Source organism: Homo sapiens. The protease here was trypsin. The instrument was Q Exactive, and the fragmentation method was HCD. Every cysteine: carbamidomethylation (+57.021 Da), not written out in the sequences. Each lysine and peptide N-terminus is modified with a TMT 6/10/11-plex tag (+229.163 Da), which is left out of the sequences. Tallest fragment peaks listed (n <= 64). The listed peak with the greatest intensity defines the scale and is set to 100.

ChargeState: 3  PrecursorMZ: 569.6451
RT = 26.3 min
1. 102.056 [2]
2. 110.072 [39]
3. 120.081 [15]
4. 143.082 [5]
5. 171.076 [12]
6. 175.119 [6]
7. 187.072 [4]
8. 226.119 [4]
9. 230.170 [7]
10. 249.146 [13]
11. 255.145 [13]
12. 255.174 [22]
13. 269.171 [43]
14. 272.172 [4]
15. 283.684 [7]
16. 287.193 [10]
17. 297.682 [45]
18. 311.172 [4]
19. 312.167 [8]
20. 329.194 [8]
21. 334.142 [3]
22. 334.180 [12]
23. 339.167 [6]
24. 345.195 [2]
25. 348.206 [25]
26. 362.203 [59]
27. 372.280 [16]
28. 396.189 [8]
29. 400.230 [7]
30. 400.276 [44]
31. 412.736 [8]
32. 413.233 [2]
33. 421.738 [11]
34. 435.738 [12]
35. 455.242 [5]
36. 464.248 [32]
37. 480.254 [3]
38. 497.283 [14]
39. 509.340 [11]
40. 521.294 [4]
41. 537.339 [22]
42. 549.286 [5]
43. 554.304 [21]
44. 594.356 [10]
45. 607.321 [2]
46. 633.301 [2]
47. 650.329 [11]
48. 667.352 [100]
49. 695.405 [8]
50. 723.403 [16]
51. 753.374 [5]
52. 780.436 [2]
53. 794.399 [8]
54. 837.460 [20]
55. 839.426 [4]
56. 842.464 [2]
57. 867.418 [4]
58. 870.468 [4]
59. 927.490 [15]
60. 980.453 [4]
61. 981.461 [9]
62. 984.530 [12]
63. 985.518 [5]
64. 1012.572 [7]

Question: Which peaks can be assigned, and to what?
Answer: 175.12 -> y1; 272.17 -> y2; 329.19 -> y3; 400.23 -> y4; 497.28 -> y5; 249.15 -> y5²⁺; 554.30 -> y6; 667.35 -> y7; 334.18 -> y7²⁺; 780.44 -> y8; 837.46 -> y9; 984.53 -> y10; 287.19 -> b1; 400.28 -> b2; 537.34 -> b3; 269.17 -> b3²⁺; 594.36 -> b4; 297.68 -> b4²⁺; 723.40 -> b5; 362.20 -> b5²⁺; 870.47 -> b6; 435.74 -> b6²⁺; 927.49 -> b7; 464.25 -> b7²⁺; 255.15 -> y2-NH3; 312.17 -> y3-NH3; 480.25 -> y5-NH3; 650.33 -> y7-NH3; 455.24 -> b7-H2O²⁺; 372.28 -> a2; 509.34 -> a3; 695.41 -> a5; 143.08 -> internal P[+15.9949]G-CO; 171.08 -> internal P[+15.9949]G; 187.07 -> internal GE; 226.12 -> internal GPA; 334.14 -> internal GEF; 339.17 -> internal P[+15.9949]GPA; 396.19 -> internal P[+15.9949]GPAG; 102.06 -> imm. E; 110.07 -> imm. H; 120.08 -> imm. F; 230.17 -> intact tag

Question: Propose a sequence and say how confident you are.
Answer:
#1 GLHGEFGLP[+15.9949]GPAGPR: 0.90